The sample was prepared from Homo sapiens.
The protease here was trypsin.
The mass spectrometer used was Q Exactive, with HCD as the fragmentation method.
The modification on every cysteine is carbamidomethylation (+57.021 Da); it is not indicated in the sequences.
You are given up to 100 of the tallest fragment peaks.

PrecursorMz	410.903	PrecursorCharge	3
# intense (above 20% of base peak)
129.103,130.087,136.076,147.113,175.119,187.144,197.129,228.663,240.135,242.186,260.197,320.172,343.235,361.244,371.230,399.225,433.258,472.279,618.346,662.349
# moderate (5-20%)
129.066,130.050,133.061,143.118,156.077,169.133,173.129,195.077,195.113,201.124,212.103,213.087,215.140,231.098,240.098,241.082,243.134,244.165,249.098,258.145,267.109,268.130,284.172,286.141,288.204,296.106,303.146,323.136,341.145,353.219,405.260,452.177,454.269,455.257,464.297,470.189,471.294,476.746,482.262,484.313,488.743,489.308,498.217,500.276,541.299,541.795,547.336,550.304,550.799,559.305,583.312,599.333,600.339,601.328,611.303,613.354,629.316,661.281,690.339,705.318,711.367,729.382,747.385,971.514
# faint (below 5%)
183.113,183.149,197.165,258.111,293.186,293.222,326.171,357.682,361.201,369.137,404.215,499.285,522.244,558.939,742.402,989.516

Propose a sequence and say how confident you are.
{"LKQ(+0.98)IEEQTIK": 0.99}

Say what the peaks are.
mz,ion
147.113,y1
260.197,y2
361.244,y3
489.308,y4
618.346,y5
747.385,y6
989.516,y8
559.305,y9^2
242.186,b2
371.230,b3
484.313,b4
613.354,b5
742.402,b6
971.514,b8
129.103,y1-H2O
130.087,y1-NH3
471.294,y4-H2O
472.279,y4-NH3
600.339,y5-H2O
729.382,y6-H2O
550.304,y9-H2O^2
550.799,y9-NH3^2
353.219,b3-H2O
343.235,a3

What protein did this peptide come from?
Radixin (RDX, P35241), residues 351 to 360.